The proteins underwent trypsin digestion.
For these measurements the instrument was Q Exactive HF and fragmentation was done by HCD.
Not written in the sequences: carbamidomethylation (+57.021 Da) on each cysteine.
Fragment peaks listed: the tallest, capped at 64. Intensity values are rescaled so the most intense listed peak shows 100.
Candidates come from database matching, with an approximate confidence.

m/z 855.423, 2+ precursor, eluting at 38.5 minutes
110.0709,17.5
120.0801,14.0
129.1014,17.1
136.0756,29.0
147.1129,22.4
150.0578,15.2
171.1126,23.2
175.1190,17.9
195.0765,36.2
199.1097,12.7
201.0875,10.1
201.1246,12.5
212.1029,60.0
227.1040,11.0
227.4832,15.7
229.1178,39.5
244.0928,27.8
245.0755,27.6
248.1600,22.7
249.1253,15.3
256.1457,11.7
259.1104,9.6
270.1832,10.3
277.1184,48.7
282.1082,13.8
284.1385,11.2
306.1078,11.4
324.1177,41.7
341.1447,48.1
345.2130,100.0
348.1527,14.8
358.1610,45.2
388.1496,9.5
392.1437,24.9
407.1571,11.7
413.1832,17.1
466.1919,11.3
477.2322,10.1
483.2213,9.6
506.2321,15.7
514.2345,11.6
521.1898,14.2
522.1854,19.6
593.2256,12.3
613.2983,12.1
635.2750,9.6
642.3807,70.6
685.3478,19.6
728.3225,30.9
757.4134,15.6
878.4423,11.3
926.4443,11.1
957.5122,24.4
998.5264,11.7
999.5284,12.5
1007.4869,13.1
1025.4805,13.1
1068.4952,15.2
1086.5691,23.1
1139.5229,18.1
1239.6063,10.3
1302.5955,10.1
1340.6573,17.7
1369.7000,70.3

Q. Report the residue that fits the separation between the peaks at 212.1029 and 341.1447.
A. They sit 129.0418 apart, and that matches glutamate (E) (residue mass 129.0426).

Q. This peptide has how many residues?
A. It contains 15 residues.

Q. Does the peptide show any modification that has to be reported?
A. None to report.

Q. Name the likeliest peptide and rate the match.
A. NPEPWETVDPTVPTK
Posterior probability: 0.99

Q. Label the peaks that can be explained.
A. 129.1014 is y1-H2O | 147.1129 is y1 | 195.0765 is b2-NH3 | 212.1029 is b2 | 248.1600 is y2 | 324.1177 is b3-NH3 | 341.1447 is b3 | 345.2130 is y3 | 413.1832 is EPW internal | 613.2983 is PWETV internal | 642.3807 is y6 | 685.3478 is y12++ | 728.3225 is PWETVD internal | 757.4134 is y7 | 1086.5691 is y10 | 1369.7000 is y12

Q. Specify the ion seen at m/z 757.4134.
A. The identity of the m/z 757.4134 peak is y7: the last 7 residues (DPTVPTK), charge 1+.

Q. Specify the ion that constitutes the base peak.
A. For m/z 345.2130, the assignment is y3: the last 3 residues (PTK), charge 1+.

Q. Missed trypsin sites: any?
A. There are none.